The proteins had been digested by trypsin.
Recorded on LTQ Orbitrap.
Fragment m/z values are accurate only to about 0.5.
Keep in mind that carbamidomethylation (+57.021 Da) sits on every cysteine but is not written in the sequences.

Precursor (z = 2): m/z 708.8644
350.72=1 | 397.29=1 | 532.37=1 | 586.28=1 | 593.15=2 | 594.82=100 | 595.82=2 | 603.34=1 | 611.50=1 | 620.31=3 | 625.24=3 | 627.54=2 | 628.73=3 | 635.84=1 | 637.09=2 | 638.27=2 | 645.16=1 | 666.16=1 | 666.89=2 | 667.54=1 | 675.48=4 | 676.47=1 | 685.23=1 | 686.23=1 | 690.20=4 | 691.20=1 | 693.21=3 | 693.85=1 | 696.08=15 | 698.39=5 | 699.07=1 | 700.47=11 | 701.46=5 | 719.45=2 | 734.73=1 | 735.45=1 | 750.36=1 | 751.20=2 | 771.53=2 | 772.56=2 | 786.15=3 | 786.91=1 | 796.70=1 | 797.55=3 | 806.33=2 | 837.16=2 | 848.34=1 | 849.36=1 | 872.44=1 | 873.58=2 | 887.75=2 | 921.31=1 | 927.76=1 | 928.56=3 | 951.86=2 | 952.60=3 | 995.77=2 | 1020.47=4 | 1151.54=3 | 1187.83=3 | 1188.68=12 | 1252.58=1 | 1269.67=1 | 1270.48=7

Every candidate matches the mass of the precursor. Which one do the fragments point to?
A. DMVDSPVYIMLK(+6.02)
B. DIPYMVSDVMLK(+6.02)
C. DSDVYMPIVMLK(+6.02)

Choice B, DIPYMVSDVMLK(+6.02).

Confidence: secure
Identified fragments:
594.82	y10^2+
1188.68	y10
698.39	y6
1020.47	b9
928.56	y8
1151.54	b10
797.55	y7
620.31	b5
806.33	b7
719.45	b6